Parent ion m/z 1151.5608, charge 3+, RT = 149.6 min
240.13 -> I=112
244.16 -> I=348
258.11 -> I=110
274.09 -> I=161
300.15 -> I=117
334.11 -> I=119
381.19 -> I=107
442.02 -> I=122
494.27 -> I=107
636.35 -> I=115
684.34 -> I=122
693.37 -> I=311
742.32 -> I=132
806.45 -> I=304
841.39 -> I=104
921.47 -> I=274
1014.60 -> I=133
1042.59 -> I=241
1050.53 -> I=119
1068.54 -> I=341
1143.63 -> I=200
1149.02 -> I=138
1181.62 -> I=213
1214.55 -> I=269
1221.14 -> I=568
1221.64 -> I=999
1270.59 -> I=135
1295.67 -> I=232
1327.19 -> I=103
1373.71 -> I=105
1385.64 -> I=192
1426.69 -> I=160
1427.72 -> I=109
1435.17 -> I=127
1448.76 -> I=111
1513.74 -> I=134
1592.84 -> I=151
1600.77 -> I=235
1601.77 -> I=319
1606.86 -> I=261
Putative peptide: GFGFIEYEKPQSALDAVSSMNLFDLGGQYLR [probable, 90%]
Mass error: -4.4 ppm; Bond coverage: 10 of 30; Protein's organism: Sparus aurata; Precursor neutral mass: 3451.661 Da
Peak annotations:
240.13 -> I=112 ?
244.16 -> I=348 ?
258.11 -> I=110 ?
274.09 -> I=161 ?
300.15 -> I=117 int(ALD)
334.11 -> I=119 ?
381.19 -> I=107 ?
442.02 -> I=122 ?
494.27 -> I=107 ?
636.35 -> I=115 y5
684.34 -> I=122 ?
693.37 -> I=311 y6
742.32 -> I=132 ?
806.45 -> I=304 y7
841.39 -> I=104 ?
921.47 -> I=274 y8
1014.60 -> I=133 ?
1042.59 -> I=241 ?
1050.53 -> I=119 y9-18
1068.54 -> I=341 y9
1143.63 -> I=200 ?
1149.02 -> I=138 ?
1181.62 -> I=213 y10
1214.55 -> I=269 ?
1221.14 -> I=568 ?
1221.64 -> I=999 ?
1270.59 -> I=135 ?
1295.67 -> I=232 y11
1327.19 -> I=103 ?
1373.71 -> I=105 ?
1385.64 -> I=192 ?
1426.69 -> I=160 y12
1427.72 -> I=109 ?
1435.17 -> I=127 ?
1448.76 -> I=111 ?
1513.74 -> I=134 y13
1592.84 -> I=151 ?
1600.77 -> I=235 y14
1601.77 -> I=319 y14 13C
1606.86 -> I=261 ?

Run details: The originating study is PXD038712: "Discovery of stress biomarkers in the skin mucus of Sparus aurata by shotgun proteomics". The sample was sourced from Sparus aurata. Enzyme used for proteolysis: trypsin. Spectrometer: Q Exactive.